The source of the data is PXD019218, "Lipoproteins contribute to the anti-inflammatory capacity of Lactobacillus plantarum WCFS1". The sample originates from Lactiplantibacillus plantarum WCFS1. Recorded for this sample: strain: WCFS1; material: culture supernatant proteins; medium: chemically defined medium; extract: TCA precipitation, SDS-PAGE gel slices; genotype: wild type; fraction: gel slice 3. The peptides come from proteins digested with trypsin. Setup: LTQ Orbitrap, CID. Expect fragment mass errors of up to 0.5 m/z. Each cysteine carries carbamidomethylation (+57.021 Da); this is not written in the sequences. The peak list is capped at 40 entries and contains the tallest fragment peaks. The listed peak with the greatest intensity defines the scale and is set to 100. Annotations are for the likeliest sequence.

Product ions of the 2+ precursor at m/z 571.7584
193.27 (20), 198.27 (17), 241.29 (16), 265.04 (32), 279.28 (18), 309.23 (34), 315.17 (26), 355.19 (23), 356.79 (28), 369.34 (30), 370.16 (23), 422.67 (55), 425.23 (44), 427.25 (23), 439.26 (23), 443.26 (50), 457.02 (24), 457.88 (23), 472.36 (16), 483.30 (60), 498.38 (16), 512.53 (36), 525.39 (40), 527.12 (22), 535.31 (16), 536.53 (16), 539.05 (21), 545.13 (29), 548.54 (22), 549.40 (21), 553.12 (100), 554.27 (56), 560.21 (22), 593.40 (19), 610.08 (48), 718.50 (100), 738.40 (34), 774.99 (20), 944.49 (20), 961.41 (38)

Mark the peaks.
425.23 y3
539.05 y4
610.08 y5
718.50 b6
738.40 y6
944.49 b8-NH3
961.41 b8

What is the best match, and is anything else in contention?
- AFWQANGWY, probability 0.99

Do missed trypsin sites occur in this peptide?
No.